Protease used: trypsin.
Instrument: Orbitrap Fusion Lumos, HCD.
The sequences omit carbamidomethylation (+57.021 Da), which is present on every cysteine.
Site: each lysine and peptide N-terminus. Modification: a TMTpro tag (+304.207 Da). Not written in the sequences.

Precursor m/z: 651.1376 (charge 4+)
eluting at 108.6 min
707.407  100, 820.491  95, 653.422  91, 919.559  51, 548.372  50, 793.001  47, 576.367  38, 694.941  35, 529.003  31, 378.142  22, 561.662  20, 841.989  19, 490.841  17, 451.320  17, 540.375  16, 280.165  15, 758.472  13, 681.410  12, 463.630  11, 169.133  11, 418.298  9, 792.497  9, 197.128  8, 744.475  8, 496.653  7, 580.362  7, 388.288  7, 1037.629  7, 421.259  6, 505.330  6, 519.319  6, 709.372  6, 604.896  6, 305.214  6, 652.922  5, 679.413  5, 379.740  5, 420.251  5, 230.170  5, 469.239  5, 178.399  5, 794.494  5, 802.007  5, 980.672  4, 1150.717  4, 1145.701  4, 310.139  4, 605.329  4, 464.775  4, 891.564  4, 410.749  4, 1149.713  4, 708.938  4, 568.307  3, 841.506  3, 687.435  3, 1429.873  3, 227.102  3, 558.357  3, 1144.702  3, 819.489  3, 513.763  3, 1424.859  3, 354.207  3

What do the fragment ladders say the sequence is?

Precursor m/z = 651.1376, charge = 4+, neutral mass = 2600.521 Da.

y ions: C-terminus first, starting mass water plus a proton (19.018):
y1 451.320: +432.302 = K(+304.21)
y2 548.372: +97.052 = P
y3 980.672: +432.300 = K(+304.21)
MH+ exceeds the last y ion by 1620.86, corresponding to a gap, not read here

b series | from N-terminus | start H+ (1.007):
b1 418.298: +417.291 = L/I with the terminal +304.21
b2 505.330: +87.032 = S
b3 576.367: +71.037 = A
b4 707.407: +131.040 = M
b5 820.491: +113.084 = L/I
b6 919.559: +99.068 = V

The complement of y 980.672 lies 702.30 from b 919.559: a gap, not read here

Combined: LSAMLV[gap 702.30]KPK. These steps give only the mass of each gap. L is written for L/I.

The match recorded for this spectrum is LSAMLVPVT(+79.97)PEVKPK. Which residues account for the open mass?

702.30: PVT(+79.97)PEV, 702.299 by calculation
Peptide mass: 2600.520 Da (calculated).

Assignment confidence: secure, 99%
Ions assigned: [(169.133, "internal VP-CO"), (197.128, "internal VP"), (227.102, "internal PE"), (305.214, "tag ion"), (378.142, "internal PVT(+79.97)"), (418.298, "b(1)+"), (451.320, "y(1)+"), (490.841, "y(3)++"), (505.330, "b(2)+"), (540.375, "y(4)++"), (548.372, "y(2)+"), (558.357, "b(3)-H2O+"), (561.662, "y(9)+++"), (576.367, "b(3)+"), (604.896, "y(5)++"), (653.422, "y(6)++"), (679.413, "a(4)+"), (694.941, "y(7)-H3PO4++"), (707.407, "b(4)+"), (744.475, "y(8)-H3PO4++"), (758.472, "internal PEVK"), (792.497, "a(5)+"), (793.001, "y(9)-H3PO4++"), (820.491, "b(5)+"), (841.989, "y(9)++"), (891.564, "a(6)+"), (919.559, "b(6)+"), (980.672, "y(3)+")]